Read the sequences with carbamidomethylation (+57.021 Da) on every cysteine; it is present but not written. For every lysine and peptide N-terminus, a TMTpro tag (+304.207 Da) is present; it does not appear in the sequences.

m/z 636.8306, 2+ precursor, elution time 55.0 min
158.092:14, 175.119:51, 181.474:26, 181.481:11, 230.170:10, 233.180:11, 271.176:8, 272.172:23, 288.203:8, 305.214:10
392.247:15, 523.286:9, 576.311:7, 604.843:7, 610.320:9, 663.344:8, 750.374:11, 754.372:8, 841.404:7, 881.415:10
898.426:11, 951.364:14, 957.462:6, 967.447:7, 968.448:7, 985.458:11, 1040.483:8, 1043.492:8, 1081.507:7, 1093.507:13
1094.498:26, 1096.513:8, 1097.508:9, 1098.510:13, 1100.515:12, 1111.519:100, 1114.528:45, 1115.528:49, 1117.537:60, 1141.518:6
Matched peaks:
158.092 → y1-NH3
175.119 → y1
271.176 → y2-NH3
288.203 → y2
305.214 → whole tag
392.247 → b1
523.286 → b2
576.311 → y6
610.320 → b3
663.344 → y7
750.374 → y8
754.372 → b5
841.404 → b6
881.415 → y9
898.426 → b7
957.462 → a8
967.447 → b8-H2O
968.448 → b8-H2O isotope
985.458 → b8
ID: SMSSGSGSLR 99%
Modifications: only the fixed ones
Precursor error: +0.2 ppm
Matched intensity: 32%
Residues whose order the peaks leave open: none

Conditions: Species listed for the study: Homo sapiens and Mus musculus. Sample conditions: run type: fraction series; material: hippocampus; tmt channels: wild type and Crbn knockout mice (4 each); fraction: 4. enzyme=trypsin. The spectra come from Orbitrap Eclipse, and fragmentation was by HCD.